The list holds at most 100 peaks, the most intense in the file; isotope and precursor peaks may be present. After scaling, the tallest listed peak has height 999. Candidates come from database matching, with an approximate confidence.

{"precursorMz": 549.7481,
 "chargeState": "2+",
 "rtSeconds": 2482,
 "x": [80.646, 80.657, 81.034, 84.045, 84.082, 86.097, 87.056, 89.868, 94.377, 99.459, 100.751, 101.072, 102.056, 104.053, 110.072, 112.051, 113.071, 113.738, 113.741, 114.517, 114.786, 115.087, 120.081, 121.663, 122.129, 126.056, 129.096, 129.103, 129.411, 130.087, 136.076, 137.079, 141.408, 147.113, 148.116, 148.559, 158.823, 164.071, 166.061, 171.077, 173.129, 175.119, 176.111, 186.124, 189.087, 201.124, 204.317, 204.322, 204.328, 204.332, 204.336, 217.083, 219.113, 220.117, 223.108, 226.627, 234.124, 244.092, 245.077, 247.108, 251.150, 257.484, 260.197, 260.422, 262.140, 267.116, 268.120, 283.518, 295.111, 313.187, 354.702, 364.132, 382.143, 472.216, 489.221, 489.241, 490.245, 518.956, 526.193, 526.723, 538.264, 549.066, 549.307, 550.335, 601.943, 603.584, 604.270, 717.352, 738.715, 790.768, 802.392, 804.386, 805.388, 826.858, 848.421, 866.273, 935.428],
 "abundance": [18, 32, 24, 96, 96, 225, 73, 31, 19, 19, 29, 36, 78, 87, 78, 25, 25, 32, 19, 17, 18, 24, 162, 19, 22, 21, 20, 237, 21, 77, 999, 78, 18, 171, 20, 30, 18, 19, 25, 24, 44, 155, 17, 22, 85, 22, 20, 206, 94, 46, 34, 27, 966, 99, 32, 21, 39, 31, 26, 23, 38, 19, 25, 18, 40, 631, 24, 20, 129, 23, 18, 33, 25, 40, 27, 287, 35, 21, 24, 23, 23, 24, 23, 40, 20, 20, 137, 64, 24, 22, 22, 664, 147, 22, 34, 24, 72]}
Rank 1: YMSLDQGER, secure
Mods: none
Chemical formula: C45H71N13O17S
Precursor error: +0.4 ppm
Bonds covered: 6 of 8
Observed mass: 1097.482 Da
Fragment matches: 136.076: Y immonium, 804.386: y7, 267.116: a2, 489.241: y4, 86.097: L/I immonium, 175.119: y1, 805.388: y7 13C, 604.270: y5, 295.111: b2, 84.045: E-H2O immonium, 104.053: M immonium, 137.079: Y immonium 13C, 102.056: E immonium, 935.428: y8, 717.352: y6, 173.129: internal-SL-CO, 472.216: y4-NH3, 101.072: Q immonium, 490.245: y4 13C, 364.132: b3-H2O, 244.092: internal-DQ, 382.143: b3, 268.120: a2 13C, 201.124: internal-SL

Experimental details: enzyme=trypsin. The peptides were measured on Q Exactive.